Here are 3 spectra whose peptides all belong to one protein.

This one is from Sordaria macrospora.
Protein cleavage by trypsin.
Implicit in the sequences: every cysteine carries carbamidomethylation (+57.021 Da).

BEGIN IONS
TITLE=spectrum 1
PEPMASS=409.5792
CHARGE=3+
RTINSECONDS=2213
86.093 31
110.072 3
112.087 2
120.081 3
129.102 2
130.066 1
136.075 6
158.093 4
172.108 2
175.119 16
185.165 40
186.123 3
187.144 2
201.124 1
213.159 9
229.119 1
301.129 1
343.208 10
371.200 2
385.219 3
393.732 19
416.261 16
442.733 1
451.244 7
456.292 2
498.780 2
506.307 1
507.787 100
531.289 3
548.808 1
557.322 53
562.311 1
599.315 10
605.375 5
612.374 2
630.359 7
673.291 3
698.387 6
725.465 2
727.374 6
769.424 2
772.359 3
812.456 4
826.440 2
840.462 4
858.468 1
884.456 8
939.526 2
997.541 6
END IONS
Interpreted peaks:
175.119 y1+ +R
416.261 y3+ +QL
531.289 y4+ +D
630.359 y5+ +V
393.732 y6++ +R
451.244 y7++ +D
507.787 y8++ +L
557.322 y9++ +V
213.159 b2+ +IV
939.526 b8+
158.093 y1-NH3+
769.424 y6-NH3+
385.219 y6-NH3++
884.456 y7-NH3+
442.733 y7-NH3++
997.541 y8-NH3+
498.780 y8-H2O++
548.808 y9-NH3++
185.165 a2+
201.124 int(LD-CO)
229.119 int(LD)
112.087 immonium R-NH3
Peptide matches:
#1 IVLDRVDQLR [0.99]

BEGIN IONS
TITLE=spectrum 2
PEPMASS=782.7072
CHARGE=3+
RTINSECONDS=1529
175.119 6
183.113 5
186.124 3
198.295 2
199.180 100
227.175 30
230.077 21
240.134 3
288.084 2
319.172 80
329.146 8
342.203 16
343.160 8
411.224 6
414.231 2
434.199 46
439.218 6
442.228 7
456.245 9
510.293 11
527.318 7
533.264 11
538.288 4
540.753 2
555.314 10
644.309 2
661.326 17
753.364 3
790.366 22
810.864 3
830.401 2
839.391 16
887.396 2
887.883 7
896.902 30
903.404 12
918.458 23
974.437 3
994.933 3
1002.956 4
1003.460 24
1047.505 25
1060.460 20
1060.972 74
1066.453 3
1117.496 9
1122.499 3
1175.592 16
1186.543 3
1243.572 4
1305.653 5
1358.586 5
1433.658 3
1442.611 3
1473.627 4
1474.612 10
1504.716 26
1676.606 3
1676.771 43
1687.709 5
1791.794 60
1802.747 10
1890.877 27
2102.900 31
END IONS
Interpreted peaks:
175.119 y1+ +R
319.172 y3+ +GS
434.199 y4+ +N[+0.9840]
533.264 y5+ +V
661.326 y6+ +Q
790.366 y7+ +E
918.458 y8+ +K
1047.505 y9+ +E
1175.592 y10+ +K
1504.716 y13+ +AEE
1676.771 y15+ +GD
1791.794 y16+ +D
1890.877 y17+ +V
1002.956 y18++ +N
1060.460 y19++ +D
227.175 b2+ +LL
342.203 b3+ +D
456.245 b4+ +N
555.314 b5+ +V
887.396 y16-H2O++
887.883 y16-NH3++
2102.900 y19-NH3+
439.218 b4-NH3+
538.288 b5-NH3+
199.180 a2+
527.318 a5+
230.077 int(DN)
288.084 int(DGD)
329.146 int(DNV)
343.160 int(LDN)
442.228 int(LDNV)
Peptide matches:
#1 LLDNVDGDAEEKEKEQVN[+0.9840]GSR [0.99]

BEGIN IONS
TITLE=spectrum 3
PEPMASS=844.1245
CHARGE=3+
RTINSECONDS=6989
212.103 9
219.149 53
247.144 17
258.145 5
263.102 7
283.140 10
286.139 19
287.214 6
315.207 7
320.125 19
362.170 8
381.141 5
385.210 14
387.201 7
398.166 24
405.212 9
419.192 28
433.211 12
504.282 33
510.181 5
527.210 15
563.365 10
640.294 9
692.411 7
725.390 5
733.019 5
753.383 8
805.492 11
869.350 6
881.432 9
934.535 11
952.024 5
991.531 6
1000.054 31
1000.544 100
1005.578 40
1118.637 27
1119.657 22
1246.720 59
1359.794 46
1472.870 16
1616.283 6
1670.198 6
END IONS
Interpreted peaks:
563.365 y4+
692.411 y5+ +E
805.492 y6+ +L
934.535 y7+ +E
1005.578 y8+ +A
1118.637 y9+ +L
1246.720 y10+ +Q
1359.794 y11+ +L
1472.870 y12+ +L
1000.054 y17++
247.144 b2+ +VF
362.170 b3+ +D
419.192 b4+ +G
991.531 y17-NH3++
219.149 a2+
212.103 int(PN)
263.102 int(FD)
283.140 int(PNA)
286.139 int(DGI)
320.125 int(FDG)
398.166 int(PNAD)
433.211 int(FDGI)
527.210 int(PNADE)
640.294 int(PNADEL)
Peptide matches:
#1 VFDGIPNADELLQLAELEFIRK [0.99]

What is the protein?
Coatomer subunit beta (SMACR_07343, A0A8S8ZH61).

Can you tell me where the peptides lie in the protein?
VFDGIPNADELLQLAELEFIRK (211-232), IVLDRVDQLR (299-308), LLDNVDGDAEEKEKEQVNGSR (491-511).

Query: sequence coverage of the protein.
6% coverage, from 53 of 957 residues.